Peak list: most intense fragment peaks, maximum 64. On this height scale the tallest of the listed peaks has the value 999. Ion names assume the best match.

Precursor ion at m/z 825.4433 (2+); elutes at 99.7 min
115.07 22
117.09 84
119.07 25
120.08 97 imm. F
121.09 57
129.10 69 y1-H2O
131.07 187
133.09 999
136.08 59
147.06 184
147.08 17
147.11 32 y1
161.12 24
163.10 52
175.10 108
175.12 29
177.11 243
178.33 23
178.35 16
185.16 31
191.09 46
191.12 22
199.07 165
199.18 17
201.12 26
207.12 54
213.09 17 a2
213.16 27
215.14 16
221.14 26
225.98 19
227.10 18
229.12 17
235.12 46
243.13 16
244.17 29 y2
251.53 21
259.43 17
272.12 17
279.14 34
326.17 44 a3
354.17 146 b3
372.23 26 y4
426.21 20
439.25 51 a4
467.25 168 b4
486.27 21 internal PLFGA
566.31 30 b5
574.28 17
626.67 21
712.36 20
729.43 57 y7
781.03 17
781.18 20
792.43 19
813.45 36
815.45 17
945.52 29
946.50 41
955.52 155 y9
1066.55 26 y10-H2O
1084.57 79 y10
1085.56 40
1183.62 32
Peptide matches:
1. [-17.0265]-QEILVEPEPLFGAPK [confident]
Modifications: cyclisation to pyroglutamate on the N-terminus
Calculated mass: 1648.8712 Da
Precursor mass error: +0.5 ppm
Intensity explained: 25%
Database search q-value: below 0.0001
Source protein: UBX domain-containing protein 7 (UBXN7, O94888)
Measured neutral mass: 1648.872 Da

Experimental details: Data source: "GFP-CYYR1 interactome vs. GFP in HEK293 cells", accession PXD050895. The analysed material came from Homo sapiens. The sample: strain: HEK293; material: cell lysate; extract: GFP-Trap affinity pull-down. Protease for the digest: trypsin. The peptide ions were fragmented by HCD; the mass spectrometer was Q Exactive HF-X.